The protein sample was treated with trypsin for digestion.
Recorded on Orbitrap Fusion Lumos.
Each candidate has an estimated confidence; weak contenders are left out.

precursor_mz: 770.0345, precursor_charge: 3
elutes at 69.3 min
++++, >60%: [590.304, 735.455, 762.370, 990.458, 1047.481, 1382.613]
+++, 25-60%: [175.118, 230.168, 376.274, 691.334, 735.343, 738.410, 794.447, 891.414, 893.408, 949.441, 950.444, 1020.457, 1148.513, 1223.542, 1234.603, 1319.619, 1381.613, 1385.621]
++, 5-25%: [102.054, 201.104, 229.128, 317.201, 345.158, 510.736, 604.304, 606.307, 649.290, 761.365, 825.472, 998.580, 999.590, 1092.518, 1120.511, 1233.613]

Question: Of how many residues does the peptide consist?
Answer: Number of residues: 20.

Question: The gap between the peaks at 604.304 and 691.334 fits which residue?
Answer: Delta = 87.030; match: serine (S) (residue mass 87.032).

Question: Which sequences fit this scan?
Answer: AYREELEEQLGPMASETQAR [secure]

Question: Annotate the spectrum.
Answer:
102.054  imm E
175.118  y_1
229.128  y_2-NH3
510.736  b_8 2+
604.304  y_5
649.290  b_5
691.334  y_6
762.370  b_6
891.414  b_7
893.408  y_8
990.458  y_9
1020.457  b_8
1047.481  y_10
1148.513  b_9

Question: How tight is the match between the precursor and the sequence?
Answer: By calculation the m/z is 770.0340, which means an error of +0.7 ppm.